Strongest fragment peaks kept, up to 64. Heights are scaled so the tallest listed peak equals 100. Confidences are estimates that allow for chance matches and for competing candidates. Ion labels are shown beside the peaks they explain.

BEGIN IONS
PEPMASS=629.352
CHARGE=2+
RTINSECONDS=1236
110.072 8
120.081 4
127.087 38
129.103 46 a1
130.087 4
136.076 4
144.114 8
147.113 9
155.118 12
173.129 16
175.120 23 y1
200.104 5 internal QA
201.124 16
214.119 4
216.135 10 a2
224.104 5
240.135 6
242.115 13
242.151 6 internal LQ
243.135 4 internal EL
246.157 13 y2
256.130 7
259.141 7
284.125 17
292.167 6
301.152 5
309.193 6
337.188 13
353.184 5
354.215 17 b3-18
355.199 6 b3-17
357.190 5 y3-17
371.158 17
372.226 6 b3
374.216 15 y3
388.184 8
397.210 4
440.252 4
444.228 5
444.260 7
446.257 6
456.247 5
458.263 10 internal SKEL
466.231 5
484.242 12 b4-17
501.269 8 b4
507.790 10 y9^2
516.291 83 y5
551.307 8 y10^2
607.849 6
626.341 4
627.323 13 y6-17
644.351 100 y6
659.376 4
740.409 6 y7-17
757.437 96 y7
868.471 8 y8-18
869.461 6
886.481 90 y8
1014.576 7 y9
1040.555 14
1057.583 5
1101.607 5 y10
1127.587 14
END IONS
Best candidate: (carb)-LSKELQAAQAR (firm, 99%)
Modifications: carbamylation on the N-terminus
Calculated monoisotopic mass: 1256.6837 Da
Explained intensity: 65%
Bonds covered: 9 of 10
Protein match: Apolipoprotein E (APOE, P02649)
Stretches of unproven order: none

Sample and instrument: The sample material stems from Homo sapiens. Sample details: clinical group: histologically normal; time: adult; material: adrenal gland; extract: SDS-PAGE gel protein fractionation; method: gel fractionation, LTQ Orbitrap Velos; fraction: 13. Proteins were subjected to digestion with trypsin. Ions fragmented via HCD.